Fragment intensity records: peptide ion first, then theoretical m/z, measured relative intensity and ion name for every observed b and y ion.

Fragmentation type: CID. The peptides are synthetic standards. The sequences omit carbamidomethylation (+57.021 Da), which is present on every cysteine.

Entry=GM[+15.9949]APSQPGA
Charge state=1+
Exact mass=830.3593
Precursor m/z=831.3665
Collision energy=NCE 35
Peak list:
(244.129 7) [y3]
(276.101 11) [b3]
(372.188 23) [y4]
(373.154 18) [b4]
(460.186 22) [b5]
(556.273 269) [y6]
(588.245 999) [b6]
(627.310 126) [y7]
(685.297 35) [b7]
(742.319 74) [b8]
(774.345 8) [y8]

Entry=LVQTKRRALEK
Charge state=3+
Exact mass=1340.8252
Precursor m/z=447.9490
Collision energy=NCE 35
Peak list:
(147.113 41) [y1]
(195.123 6) [y3^2]
(213.160 137) [b2]
(230.642 11) [y4^2]
(285.684 4) [b5^2]
(341.218 18) [b3]
(389.239 56) [y3]
(441.785 601) [b7^2]
(442.266 601) [b4]
(477.304 95) [b8^2]
(501.314 265) [y8^2]
(533.846 120) [b9^2]
(565.344 999) [y9^2]
(570.361 28) [b5]
(598.367 816) [b10^2]
(614.878 509) [y10^2]
(726.462 10) [b6]
(900.574 13) [y7]

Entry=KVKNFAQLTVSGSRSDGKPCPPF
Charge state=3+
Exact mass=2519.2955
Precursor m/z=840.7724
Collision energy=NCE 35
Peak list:
(263.139 103) [y2]
(309.192 1) [b5^2]
(356.266 55) [b3]
(360.192 568) [y3]
(373.189 15) [y6^2]
(465.282 14) [b8^2]
(470.309 28) [b4]
(520.222 34) [y4]
(565.340 22) [b10^2]
(580.779 16) [y10^2]
(617.275 173) [y5]
(617.377 173) [b5]
(624.296 11) [y11^2]
(637.367 27) [b12^2]
(652.806 34) [y12^2]
(680.883 29) [b13^2]
(688.414 79) [b6]
(696.322 61) [y13^2]
(745.370 47) [y6]
(745.856 47) [y14^2]
(758.933 65) [b14^2]
(796.380 160) [y15^2]
(802.392 373) [y7]
(802.449 373) [b15^2]
(816.473 60) [b7]
(852.922 93) [y16^2]
(859.963 399) [b16^2]
(888.474 62) [b17^2]
(916.952 192) [y17^2]
(917.419 192) [y8]
(929.557 68) [b8]
(952.470 994) [y18^2]
(952.521 994) [b18^2]
(1001.047 79) [b19^2]
(1004.451 44) [y9]
(1026.004 483) [y19^2]
(1030.604 35) [b9]
(1081.063 553) [b20^2]
(1083.026 999) [y20^2]
(1129.589 136) [b21^2]
(1129.673 136) [b10]
(1147.073 551) [y21^2]
(1160.552 14) [y10]
(1178.115 150) [b22^2]
(1196.608 229) [y22^2]
(1216.705 40) [b11]
(1247.584 17) [y11]
(1273.726 10) [b12]
(1304.605 20) [y12]
(1360.758 36) [b13]
(1391.637 36) [y13]
(1490.706 10) [y14]
(1516.859 8) [b14]
(1591.753 15) [y15]
(1603.891 3) [b15]
(1704.837 7) [y16]
(1718.918 2) [b16]
(1775.940 1) [b17]
(1832.896 1) [y17]
(1903.933 2) [y18]
(1904.035 2) [b18]

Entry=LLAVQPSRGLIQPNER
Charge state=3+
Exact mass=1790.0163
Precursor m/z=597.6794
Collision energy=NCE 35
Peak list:
(175.119 3) [y1]
(227.175 110) [b2]
(258.132 11) [y4^2]
(298.213 85) [b3]
(304.162 3) [y2]
(322.162 7) [y5^2]
(378.704 12) [y6^2]
(397.281 81) [b4]
(418.204 7) [y3]
(433.266 6) [b8^2]
(435.246 3) [y7^2]
(461.777 11) [b9^2]
(463.756 2) [y8^2]
(515.257 157) [y4]
(518.319 53) [b10^2]
(525.340 117) [b5]
(541.807 12) [y9^2]
(574.861 104) [b11^2]
(585.323 37) [y10^2]
(622.392 6) [b6]
(633.849 674) [y11^2]
(638.890 68) [b12^2]
(643.316 83) [y5]
(687.417 4) [b13^2]
(697.879 549) [y12^2]
(709.424 3) [b7]
(744.438 5) [b14^2]
(747.413 235) [y13^2]
(756.400 41) [y6]
(782.931 999) [y14^2]
(839.473 47) [y15^2]
(865.525 3) [b8]
(869.484 1) [y7]
(922.547 10) [b9]
(926.505 8) [y8]
(1035.631 24) [b10]
(1148.715 12) [b11]
(1276.774 4) [b12]

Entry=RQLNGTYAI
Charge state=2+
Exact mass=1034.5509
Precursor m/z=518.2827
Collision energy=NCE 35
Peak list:
(203.139 111) [y2]
(285.161 11) [b5^2]
(285.167 11) [b2]
(366.202 49) [y3]
(398.251 34) [b3]
(417.217 144) [b7^2]
(452.735 999) [b8^2]
(467.250 14) [y4]
(512.294 27) [b4]
(569.315 11) [b5]
(638.314 20) [y6]
(670.363 84) [b6]
(751.398 4) [y7]
(833.426 281) [b7]
(904.464 239) [b8]

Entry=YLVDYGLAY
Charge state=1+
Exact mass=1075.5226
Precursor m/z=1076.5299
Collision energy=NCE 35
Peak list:
(366.202 4) [y3]
(376.223 11) [b3]
(491.250 40) [b4]
(586.287 129) [y5]
(654.313 83) [b5]
(701.314 283) [y6]
(711.335 65) [b6]
(800.383 284) [y7]
(824.419 300) [b7]
(895.456 999) [b8]
(913.467 74) [y8]

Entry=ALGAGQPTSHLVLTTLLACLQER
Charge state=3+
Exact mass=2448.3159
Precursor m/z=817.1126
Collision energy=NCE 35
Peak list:
(242.150 2) [b3]
(273.156 6) [y4^2]
(304.162 122) [y2]
(313.187 4) [b4]
(353.171 5) [y5^2]
(370.208 11) [b5]
(388.690 5) [y6^2]
(432.220 255) [y3]
(445.232 26) [y7^2]
(460.733 16) [b10^2]
(498.267 28) [b6]
(545.304 218) [y4]
(552.298 28) [y9^2]
(595.320 43) [b7]
(623.351 96) [b13^2]
(673.875 64) [b14^2]
(696.367 21) [b8]
(705.335 830) [y5]
(724.399 215) [b15^2]
(765.440 36) [y13^2]
(776.372 999) [y6]
(780.941 307) [b16^2]
(783.400 47) [b9]
(837.483 407) [b17^2]
(873.001 482) [b18^2]
(877.485 10) [y15^2]
(889.456 640) [y7]
(920.458 27) [b10]
(928.009 19) [y16^2]
(953.017 338) [b19^2]
(976.535 30) [y17^2]
(1002.540 161) [y8]
(1009.559 439) [b20^2]
(1033.542 35) [b11]
(1040.565 18) [y18^2]
(1069.075 9) [y19^2]
(1073.588 570) [b21^2]
(1103.588 84) [y9]
(1104.594 81) [y20^2]
(1132.611 90) [b12]
(1133.105 90) [y21^2]
(1138.109 312) [b22^2]
(1189.647 2) [y22^2]
(1204.635 23) [y10]
(1245.695 58) [b13]
(1317.719 19) [y11]
(1346.743 21) [b14]
(1416.788 2) [y12]
(1447.790 13) [b15]
(1529.872 6) [y13]
(1560.874 11) [b16]
(1666.931 2) [y14]
(1673.958 5) [b17]
(1744.996 14) [b18]

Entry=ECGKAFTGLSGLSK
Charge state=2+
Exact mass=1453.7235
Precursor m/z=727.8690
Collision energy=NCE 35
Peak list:
(234.145 107) [y2]
(290.081 46) [b2]
(331.198 7) [y7^2]
(347.102 51) [b3]
(347.229 51) [y3]
(404.250 119) [y4]
(426.189 11) [b8^2]
(455.256 9) [y9^2]
(475.197 63) [b4]
(491.282 233) [y5]
(526.247 7) [b10^2]
(546.234 137) [b5]
(554.758 42) [b11^2]
(554.822 42) [y11^2]
(583.332 181) [y12^2]
(604.366 55) [y6]
(611.300 14) [b12^2]
(654.816 88) [b13^2]
(661.388 358) [y7]
(663.348 582) [y13^2]
(693.302 95) [b6]
(762.436 487) [y8]
(794.350 53) [b7]
(851.372 11) [b8]
(909.504 761) [y9]
(964.456 51) [b9]
(980.541 999) [y10]
(1051.488 32) [b10]
(1108.509 63) [b11]
(1108.636 63) [y11]
(1165.658 182) [y12]
(1221.593 86) [b12]
(1308.625 83) [b13]
(1325.688 2) [y13]

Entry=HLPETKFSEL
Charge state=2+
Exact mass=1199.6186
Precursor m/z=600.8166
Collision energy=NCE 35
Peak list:
(251.150 464) [b2]
(261.145 10) [y2]
(312.174 8) [y5^2]
(348.177 6) [y3]
(348.203 6) [b3]
(427.219 30) [y7^2]
(427.232 30) [b7^2]
(475.745 19) [y8^2]
(477.246 49) [b4]
(495.245 21) [y4]
(532.287 64) [y9^2]
(535.269 115) [b9^2]
(578.293 37) [b5]
(623.340 8) [y5]
(706.388 17) [b6]
(724.388 35) [y6]
(853.430 10) [y7]
(853.457 10) [b7]
(940.489 16) [b8]
(950.483 999) [y8]
(1063.567 20) [y9]
(1069.531 4) [b9]